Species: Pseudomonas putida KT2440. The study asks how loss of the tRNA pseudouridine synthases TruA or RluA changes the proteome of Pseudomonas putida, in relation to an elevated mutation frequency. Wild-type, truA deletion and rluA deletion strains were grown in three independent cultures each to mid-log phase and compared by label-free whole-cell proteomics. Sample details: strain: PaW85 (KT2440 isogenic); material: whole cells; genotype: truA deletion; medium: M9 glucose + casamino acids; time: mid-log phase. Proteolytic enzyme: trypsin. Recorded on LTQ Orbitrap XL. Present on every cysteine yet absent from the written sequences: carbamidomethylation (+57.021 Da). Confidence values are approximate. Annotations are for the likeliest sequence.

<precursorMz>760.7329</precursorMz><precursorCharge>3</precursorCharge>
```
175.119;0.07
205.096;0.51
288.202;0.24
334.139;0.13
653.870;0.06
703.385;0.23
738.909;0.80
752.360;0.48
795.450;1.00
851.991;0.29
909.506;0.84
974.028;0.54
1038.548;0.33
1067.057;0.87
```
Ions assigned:
205.096 → b(2)
334.139 → b(3)
703.385 → y(12)²⁺
738.909 → y(13)²⁺
795.450 → y(14)²⁺
851.991 → y(15)²⁺
909.506 → y(16)²⁺
974.028 → y(17)²⁺
1038.548 → y(18)²⁺
1067.057 → y(19)²⁺
Likeliest peptide: FGEEDILAVIEYLRNEGGKK
Conf.: 0.90
Close rivals: none close
Molecular formula: C102H162N26O33 | Monoisotopic mass: 2279.1798 Da | Explained intensity: 87% | Precursor neutral mass: 2279.177 Da